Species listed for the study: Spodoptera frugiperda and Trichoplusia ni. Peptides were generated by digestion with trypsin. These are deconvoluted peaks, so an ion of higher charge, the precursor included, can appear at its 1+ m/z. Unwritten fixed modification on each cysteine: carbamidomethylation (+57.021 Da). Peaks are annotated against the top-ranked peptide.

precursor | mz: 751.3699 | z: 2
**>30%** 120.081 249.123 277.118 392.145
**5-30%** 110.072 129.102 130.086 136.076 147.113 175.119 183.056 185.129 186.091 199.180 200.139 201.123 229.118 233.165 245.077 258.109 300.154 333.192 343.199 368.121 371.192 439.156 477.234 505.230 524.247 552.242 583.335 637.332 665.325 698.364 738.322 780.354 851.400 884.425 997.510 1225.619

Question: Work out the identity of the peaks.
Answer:
147.113,y1+
333.192,y2+
583.335,y4+
698.364,y5+
884.425,y7+
997.510,y8+
1225.619,y10+
277.118,b2+
392.145,b3+
505.230,b4+
129.102,y1-H2O+
130.086,y1-NH3+
249.123,a2+
477.234,a4+
185.129,internal LA
201.123,internal DI-CO
229.118,internal DI
245.077,internal ED
300.154,internal LAD
368.121,internal DDH
439.156,internal ADDH
110.072,imm. H
120.081,imm. F

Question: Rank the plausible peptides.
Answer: FEDILADDHLWK (confidence 99%)